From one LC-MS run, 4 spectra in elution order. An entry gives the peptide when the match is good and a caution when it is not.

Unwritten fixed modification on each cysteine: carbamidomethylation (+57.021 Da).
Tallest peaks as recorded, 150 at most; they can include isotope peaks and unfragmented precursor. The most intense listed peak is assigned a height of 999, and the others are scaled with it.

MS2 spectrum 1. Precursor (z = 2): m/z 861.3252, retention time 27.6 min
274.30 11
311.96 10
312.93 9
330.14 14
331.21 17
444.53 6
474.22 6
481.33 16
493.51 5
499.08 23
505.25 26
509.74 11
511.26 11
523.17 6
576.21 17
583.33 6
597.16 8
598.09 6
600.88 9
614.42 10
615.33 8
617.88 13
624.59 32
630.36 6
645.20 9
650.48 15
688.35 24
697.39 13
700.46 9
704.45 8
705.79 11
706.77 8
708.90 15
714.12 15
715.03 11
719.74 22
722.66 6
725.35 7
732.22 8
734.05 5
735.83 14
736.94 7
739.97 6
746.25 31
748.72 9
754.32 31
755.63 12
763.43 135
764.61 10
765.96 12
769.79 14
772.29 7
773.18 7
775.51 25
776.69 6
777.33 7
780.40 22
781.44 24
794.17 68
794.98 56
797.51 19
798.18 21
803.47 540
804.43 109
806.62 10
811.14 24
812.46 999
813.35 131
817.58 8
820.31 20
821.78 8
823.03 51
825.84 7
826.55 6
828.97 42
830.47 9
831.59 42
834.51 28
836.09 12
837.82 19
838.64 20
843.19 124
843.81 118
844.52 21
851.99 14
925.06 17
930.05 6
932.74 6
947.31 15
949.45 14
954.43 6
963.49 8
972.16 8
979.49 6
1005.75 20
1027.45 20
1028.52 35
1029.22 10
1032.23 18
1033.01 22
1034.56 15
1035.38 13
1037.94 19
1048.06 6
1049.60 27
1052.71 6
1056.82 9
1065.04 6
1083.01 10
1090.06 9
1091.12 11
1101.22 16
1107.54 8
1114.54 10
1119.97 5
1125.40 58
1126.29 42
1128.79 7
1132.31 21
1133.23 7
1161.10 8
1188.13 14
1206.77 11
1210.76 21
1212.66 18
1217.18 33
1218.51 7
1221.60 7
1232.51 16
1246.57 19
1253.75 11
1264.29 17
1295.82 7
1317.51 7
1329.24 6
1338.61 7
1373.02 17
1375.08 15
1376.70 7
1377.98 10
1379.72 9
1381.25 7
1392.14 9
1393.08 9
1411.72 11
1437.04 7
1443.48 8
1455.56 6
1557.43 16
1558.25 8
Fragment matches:
  812.46 parent-H3PO4^2
  1125.40 y11
  1126.29 y11+i
  1028.52 y10
  505.25 y5
  499.08 b6-H3PO4
  820.31 b9-H3PO4
  1027.45 y11-H3PO4
Proposed sequence: APS(+79.97)SSSPGS(+79.97)PMASSPSK - 0.65; alternatively APSS(+79.97)SSPGS(+79.97)PMASSPSK - 0.25; alternatively APSSS(+79.97)SPGS(+79.97)PMASSPSK - 0.05
These differ only in where the modification sits.
Neutral mass: 1720.636 Da

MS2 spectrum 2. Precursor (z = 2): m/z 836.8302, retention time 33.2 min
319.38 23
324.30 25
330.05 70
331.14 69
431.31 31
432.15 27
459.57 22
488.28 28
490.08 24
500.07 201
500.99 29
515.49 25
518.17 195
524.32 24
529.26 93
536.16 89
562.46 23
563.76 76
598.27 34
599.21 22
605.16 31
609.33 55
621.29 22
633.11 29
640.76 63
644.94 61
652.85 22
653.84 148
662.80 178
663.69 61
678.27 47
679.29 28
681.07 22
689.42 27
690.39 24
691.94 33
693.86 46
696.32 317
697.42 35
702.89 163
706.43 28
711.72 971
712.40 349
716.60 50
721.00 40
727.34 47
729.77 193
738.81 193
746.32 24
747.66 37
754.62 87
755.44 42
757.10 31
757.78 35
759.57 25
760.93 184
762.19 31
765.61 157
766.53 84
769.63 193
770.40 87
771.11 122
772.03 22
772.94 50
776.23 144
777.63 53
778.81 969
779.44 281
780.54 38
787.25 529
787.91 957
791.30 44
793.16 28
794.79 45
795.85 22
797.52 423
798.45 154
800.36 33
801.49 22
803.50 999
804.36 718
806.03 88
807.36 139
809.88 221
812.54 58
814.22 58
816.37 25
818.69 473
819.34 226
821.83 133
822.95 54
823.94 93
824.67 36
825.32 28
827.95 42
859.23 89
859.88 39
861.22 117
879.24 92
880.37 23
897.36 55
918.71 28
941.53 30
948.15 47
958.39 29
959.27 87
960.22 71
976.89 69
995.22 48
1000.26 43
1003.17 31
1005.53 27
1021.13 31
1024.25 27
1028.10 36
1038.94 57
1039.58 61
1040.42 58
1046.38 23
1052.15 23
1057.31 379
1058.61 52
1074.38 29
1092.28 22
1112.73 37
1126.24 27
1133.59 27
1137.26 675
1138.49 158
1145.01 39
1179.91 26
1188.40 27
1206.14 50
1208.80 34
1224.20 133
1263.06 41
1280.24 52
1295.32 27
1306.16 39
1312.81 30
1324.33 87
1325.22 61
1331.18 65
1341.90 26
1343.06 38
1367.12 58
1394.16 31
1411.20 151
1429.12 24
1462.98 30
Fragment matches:
  711.72 y12^2
  787.91 parent-H3PO4^2
  1137.26 y9
  696.32 y6
  518.17 b5-H2O
  662.80 y12-H3PO4^2
  702.89 y12-H2O^2
  529.26 y5
  879.24 b8-H3PO4
  536.16 b5
  859.23 y7
  959.27 b8-H2O
  330.05 b3-H2O
  1039.58 y9-H3PO4
  814.22 b7
  697.42 y6+i
  598.27 y6-H3PO4
  880.37 b8-H3PO4+i
  1046.38 b9-H3PO4
Proposed sequence: YSPTSPT(+79.97)YS(+79.97)PTSPK - 0.35; alternatively YSPTS(+79.97)PTYS(+79.97)PTSPK - 0.20; alternatively YSPTSPT(+79.97)YSPTS(+79.97)PK - 0.10; alternatively YSPTS(+79.97)PTYSPTS(+79.97)PK - 0.10
These differ only in where the modification sits.
Neutral mass: 1671.646 Da

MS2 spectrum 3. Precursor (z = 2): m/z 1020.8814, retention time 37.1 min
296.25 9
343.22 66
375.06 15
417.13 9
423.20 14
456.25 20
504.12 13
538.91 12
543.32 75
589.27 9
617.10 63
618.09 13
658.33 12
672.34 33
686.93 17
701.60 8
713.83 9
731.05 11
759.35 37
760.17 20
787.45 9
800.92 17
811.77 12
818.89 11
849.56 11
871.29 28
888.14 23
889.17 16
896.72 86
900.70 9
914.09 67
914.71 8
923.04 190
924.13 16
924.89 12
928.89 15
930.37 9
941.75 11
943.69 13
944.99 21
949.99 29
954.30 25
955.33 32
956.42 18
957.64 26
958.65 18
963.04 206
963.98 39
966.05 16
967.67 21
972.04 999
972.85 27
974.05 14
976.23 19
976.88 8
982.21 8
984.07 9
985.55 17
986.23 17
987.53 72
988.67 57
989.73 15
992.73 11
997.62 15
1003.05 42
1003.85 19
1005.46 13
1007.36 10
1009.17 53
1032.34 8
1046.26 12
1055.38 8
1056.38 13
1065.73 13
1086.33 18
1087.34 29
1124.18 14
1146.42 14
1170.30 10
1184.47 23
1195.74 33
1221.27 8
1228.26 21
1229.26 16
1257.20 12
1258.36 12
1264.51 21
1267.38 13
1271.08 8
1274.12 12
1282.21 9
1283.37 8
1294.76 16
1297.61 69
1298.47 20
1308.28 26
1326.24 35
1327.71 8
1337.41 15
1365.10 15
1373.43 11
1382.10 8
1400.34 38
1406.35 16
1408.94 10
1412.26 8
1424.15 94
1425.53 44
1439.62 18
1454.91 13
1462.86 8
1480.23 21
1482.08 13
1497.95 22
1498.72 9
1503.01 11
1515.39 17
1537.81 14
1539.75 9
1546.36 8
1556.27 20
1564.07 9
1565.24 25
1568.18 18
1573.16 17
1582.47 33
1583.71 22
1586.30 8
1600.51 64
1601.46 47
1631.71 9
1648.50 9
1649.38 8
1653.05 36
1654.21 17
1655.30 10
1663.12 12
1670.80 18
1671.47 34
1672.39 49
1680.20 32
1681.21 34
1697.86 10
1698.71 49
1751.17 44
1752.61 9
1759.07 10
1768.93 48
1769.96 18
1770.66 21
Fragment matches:
  972.04 parent-H3PO4^2
  1424.15 y12
  543.32 y5
  343.22 y3
  1600.51 b14-H3PO4
  617.10 b5
  1698.71 b14
  1601.46 b14-H3PO4+i
  1400.34 b12-H3PO4
  759.35 y7
  1671.47 b15-H3PO4
  672.34 y6
  955.33 y16^2
  871.29 b7
  1184.47 b10-H3PO4
  1264.51 b10-H2O
  760.17 y7+i
  618.09 b5+i
Proposed sequence: MNEEISS(+79.97)DS(+79.97)ESESLAPR - 0.75; alternatively MNEEIS(+79.97)SDS(+79.97)ESESLAPR - 0.15; alternatively MNEEISS(+79.97)DSES(+79.97)ESLAPR - 0.05
These differ only in where the modification sits.
Neutral mass: 2039.748 Da

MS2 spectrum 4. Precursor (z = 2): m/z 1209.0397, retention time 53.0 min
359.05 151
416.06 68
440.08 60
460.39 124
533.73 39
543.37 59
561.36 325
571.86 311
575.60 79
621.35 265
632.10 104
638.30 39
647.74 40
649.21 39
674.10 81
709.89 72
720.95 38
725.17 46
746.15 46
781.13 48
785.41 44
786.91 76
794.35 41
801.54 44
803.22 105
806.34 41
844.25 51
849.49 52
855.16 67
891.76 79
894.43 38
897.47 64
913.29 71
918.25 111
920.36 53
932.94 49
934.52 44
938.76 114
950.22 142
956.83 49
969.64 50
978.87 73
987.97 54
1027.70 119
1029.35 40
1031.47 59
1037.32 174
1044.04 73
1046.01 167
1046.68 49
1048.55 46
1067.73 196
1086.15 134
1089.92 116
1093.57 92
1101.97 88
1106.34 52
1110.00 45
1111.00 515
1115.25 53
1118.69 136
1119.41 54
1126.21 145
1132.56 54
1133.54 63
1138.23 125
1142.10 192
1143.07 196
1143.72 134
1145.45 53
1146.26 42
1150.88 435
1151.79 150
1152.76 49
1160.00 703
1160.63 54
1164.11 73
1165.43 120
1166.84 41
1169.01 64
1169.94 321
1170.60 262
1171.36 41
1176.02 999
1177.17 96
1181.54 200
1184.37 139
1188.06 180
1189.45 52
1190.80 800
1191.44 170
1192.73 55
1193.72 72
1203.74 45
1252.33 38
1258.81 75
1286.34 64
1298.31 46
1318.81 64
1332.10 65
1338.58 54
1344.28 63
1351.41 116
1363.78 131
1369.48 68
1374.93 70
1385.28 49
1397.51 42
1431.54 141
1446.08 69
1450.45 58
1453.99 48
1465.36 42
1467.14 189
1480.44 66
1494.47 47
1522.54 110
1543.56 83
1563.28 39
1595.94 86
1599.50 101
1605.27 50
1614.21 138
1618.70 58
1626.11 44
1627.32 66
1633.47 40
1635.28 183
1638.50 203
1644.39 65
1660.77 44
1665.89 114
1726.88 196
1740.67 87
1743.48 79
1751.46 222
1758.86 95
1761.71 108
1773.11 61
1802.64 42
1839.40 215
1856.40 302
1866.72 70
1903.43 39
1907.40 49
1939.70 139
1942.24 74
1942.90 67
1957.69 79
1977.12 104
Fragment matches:
  1160.00 parent-H3PO4^2
  561.36 y5
  1856.40 b16
  1751.46 y15
  1839.40 b16-NH3
  1638.50 y14
  1467.14 y12
  1046.01 y9 or y18^2
  359.05 y3
  950.22 b9
  1614.21 b14
  918.25 y8
  803.22 y7
  674.10 y6
  1957.69 b17
  1743.48 b15
  1369.48 y12-H3PO4
  1115.25 y10-H2O
  649.21 b6-NH3
  1563.28 y13-H2O
Proposed sequence: LVNPLELGNS(+79.97)S(+79.97)SQDEITTPSR - 0.45; alternatively LVNPLELGNSS(+79.97)S(+79.97)QDEITTPSR - 0.40; alternatively LVNPLELGNS(+79.97)SS(+79.97)QDEITTPSR - 0.15
These differ only in where the modification sits.
Neutral mass: 2416.065 Da

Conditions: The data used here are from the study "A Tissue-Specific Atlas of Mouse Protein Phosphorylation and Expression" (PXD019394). Biological source: Mus musculus. Experimental condition: run type: fraction series; material: testis; extract: phosphopeptides, SCX-IMAC enrichment; fraction: 2. The digest was prepared with trypsin. Acquired on LTQ Orbitrap with CID. The fragment scans are low resolution (about ±0.5 m/z).